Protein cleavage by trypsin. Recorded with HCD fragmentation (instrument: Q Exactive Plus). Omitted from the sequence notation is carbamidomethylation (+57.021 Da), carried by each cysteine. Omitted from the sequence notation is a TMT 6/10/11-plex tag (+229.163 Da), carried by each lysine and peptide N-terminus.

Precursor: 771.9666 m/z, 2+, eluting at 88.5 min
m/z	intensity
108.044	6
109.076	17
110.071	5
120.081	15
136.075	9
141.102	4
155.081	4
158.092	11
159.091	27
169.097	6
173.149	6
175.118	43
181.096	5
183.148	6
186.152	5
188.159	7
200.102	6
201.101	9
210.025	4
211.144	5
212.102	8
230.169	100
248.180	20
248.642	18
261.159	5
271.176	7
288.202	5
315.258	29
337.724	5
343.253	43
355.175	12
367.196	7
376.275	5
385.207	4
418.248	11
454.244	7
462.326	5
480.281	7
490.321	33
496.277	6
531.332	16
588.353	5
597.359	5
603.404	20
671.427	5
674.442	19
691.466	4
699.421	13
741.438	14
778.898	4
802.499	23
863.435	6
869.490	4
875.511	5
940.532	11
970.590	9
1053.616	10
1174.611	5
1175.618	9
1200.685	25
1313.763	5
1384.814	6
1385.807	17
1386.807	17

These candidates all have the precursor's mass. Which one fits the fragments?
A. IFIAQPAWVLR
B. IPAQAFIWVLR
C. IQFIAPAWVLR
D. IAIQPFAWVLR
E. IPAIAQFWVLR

The peptide is IFIAQPAWVLR (A). b and y ions with a match: 13 for A, 5 for B, 7 for C, 5 for D and 5 for E.

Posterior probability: 0.99
Fragment matches: 120.08 -> imm F; 141.10 -> int PA-CO; 158.09 -> y1-NH3+; 159.09 -> imm W; 169.10 -> int PA; 175.12 -> y1+; 200.10 -> int AQ; 230.17 -> intact tag; 261.16 -> int FI; 271.18 -> y2-NH3+; 288.20 -> y2+; 315.26 -> a1+; 343.25 -> b1+; 355.18 -> int PAW; 454.24 -> int PAWV; 462.33 -> a2+; 490.32 -> b2+; 603.40 -> b3+; 674.44 -> b4+; 741.44 -> y6+; 802.50 -> b5+; 869.49 -> y7+; 940.53 -> y8+; 970.59 -> b7+; 1053.62 -> y9+; 1200.69 -> y10+